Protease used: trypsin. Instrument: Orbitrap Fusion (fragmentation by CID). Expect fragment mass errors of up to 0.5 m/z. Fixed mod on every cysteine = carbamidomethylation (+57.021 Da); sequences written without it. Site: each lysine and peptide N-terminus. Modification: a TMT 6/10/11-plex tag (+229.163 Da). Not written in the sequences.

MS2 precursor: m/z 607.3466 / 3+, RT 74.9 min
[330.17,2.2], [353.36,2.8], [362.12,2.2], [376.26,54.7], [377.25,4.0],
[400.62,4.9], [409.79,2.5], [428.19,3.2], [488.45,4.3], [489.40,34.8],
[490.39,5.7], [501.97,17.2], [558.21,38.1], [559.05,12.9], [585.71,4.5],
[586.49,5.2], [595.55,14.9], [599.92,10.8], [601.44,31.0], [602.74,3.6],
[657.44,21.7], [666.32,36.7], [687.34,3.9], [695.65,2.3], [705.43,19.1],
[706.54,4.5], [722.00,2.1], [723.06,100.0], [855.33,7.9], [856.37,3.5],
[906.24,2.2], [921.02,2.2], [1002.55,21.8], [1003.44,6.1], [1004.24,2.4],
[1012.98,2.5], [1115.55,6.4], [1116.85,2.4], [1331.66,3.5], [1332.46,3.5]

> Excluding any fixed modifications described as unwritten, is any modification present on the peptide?
None to report.

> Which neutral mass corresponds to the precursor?
Using (m/z − 1.00728) × 3, the mass is 1819.018 Da.

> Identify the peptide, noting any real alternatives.
SLFDYFLTDLK
Certainty: 0.99

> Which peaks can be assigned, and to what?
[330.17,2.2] [?], [353.36,2.8] [y4^2], [362.12,2.2] [?], [376.26,54.7] [y1], [377.25,4.0] [y1+i],
[400.62,4.9] [?], [409.79,2.5] [y5^2], [428.19,3.2] [b5^2], [488.45,4.3] [?], [489.40,34.8] [y2],
[490.39,5.7] [y2+i], [501.97,17.2] [b6^2], [558.21,38.1] [b7^2], [559.05,12.9] [?], [585.71,4.5] [?],
[586.49,5.2] [?], [595.55,14.9] [?], [599.92,10.8] [b8-18^2], [601.44,31.0] [prec-18^3], [602.74,3.6] [?],
[657.44,21.7] [b9-18^2], [666.32,36.7] [b9^2], [687.34,3.9] [?], [695.65,2.3] [?], [705.43,19.1] [y4],
[706.54,4.5] [y4+i], [722.00,2.1] [?], [723.06,100.0] [b10^2], [855.33,7.9] [b5], [856.37,3.5] [b5+i],
[906.24,2.2] [?], [921.02,2.2] [?], [1002.55,21.8] [b6], [1003.44,6.1] [b6+i], [1004.24,2.4] [?],
[1012.98,2.5] [?], [1115.55,6.4] [b7], [1116.85,2.4] [?], [1331.66,3.5] [b9], [1332.46,3.5] [?]

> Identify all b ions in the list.
b5, b6, b7, b9 and b10.

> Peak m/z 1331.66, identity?
m/z 1331.66 is labelled b9, which refers to the first 9 residues (SLFDYFLTD), charge 1+.